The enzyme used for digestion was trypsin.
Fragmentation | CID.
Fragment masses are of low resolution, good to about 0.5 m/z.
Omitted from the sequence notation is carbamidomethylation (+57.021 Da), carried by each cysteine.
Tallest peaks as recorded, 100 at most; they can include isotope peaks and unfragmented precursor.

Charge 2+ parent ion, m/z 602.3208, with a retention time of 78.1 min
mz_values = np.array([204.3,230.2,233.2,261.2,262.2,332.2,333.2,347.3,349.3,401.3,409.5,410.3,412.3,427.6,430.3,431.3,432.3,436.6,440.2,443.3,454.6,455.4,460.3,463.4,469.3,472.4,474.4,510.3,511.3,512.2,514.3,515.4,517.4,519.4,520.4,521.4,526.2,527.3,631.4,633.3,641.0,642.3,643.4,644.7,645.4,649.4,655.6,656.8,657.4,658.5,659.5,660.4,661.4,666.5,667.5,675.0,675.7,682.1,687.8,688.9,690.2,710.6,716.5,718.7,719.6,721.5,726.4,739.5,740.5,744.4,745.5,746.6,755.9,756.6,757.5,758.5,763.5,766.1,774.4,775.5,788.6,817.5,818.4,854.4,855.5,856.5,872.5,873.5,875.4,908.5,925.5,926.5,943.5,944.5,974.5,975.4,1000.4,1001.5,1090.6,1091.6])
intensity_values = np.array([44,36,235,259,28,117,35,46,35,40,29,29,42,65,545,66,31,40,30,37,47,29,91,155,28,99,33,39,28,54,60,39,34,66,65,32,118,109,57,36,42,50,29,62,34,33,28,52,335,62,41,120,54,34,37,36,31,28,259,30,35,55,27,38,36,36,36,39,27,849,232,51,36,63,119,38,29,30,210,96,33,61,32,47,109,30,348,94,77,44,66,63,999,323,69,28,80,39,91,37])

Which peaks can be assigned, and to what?
  204.3 y2 +GK
  333.2 y3 +E
  430.3 y4 +P
  657.4 y6 +LN
  744.4 y7 +S
  872.5 y8 +Q
  943.5 y9 +A
  472.4 y9²⁺
  1090.6 y10 +F
  261.2 b2 +IF
  332.2 b3 +A
  460.3 b4 +Q
  660.4 b6 +SL
  774.4 b7 +N
  412.3 y4-H2O
  526.2 y5-H2O
  726.4 y7-H2O
  855.5 y8-NH3
  925.5 y9-H2O
  463.4 y9-H2O²⁺
  443.3 b4-NH3
  757.5 b7-NH3
  233.2 a2
  431.3 y4 M+1
  658.5 y6 M+1
  661.4 b6 M+1
  745.5 y7 M+1
  758.5 b7-NH3 M+1
  775.5 b7 M+1
  856.5 y8-NH3 M+1
  873.5 y8 M+1
  944.5 y9 M+1
  1091.6 y10 M+1

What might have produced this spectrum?
IFAQSLNPEGK [0.99]

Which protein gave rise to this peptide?
Isoleucine--tRNA ligase (ileS, Q6MKX0, Bdellovibrio bacteriovorus), residues 36 to 46.

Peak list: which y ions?
y2, y3, y4, y6, y7, y8, y9 and y10.